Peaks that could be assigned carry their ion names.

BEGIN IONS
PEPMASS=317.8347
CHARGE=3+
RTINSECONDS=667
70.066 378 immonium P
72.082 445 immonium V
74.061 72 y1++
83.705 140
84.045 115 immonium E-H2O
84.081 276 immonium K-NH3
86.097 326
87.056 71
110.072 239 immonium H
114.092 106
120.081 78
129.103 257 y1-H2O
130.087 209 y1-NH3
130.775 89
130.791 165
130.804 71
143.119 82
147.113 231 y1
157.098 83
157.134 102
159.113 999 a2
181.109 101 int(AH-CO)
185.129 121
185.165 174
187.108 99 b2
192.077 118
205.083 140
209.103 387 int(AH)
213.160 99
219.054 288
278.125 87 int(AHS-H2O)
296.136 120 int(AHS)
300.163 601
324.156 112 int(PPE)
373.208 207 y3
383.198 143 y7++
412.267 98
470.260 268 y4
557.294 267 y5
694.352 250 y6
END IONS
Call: SVAHSPPEK
How sure: confident, 99%
Modifications: none
Molecular formula: C41H66N12O14
Theoretical neutral mass: 950.4821 Da
Precursor mass error: +0.1 ppm
Matched intensity: 64%
Bond coverage: 6 of 8
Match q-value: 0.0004
Source protein: Uncharacterized protein C15orf39 (C15orf39, Q6ZRI6)

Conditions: Origin (species): Homo sapiens. The samples were not digested with a protease. Analysis was carried out on Q Exactive HF.